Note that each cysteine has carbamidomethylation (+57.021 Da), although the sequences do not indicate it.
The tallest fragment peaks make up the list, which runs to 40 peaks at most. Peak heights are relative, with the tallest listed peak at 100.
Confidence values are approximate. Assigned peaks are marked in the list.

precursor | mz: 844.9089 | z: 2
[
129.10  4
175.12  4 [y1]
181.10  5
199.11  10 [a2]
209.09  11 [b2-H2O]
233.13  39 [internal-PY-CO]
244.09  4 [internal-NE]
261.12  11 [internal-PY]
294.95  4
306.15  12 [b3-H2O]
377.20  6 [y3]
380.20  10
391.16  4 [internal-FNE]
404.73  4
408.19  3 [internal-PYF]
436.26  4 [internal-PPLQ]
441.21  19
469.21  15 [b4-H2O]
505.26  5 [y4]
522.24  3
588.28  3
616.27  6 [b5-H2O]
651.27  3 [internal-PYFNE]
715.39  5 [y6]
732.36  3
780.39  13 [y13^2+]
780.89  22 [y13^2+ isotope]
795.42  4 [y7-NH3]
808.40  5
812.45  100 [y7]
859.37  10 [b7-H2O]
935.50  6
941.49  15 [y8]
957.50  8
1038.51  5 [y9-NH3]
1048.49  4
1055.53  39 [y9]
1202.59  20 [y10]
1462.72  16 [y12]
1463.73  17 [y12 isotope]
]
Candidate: EPPYFNEPPLQAMR, confident, 99%
Modified residues: none | Theoretical neutral mass: 1687.8028 Da | Error: +0.2 ppm | Intensity explained: 84% | Bonds covered: 10 of 13 | Source protein: Serine/threonine-protein kinase PAK 5 (PAK5, Q9P286) | Residues: 640-653 | Protein's organism: Homo sapiens | Precursor neutral mass: 1687.803 Da | Stretches of unproven order: P3-Y4, P9-L10, A12-M13

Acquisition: The sample was prepared from Homo sapiens. For these spectra the fragmentation method was HCD.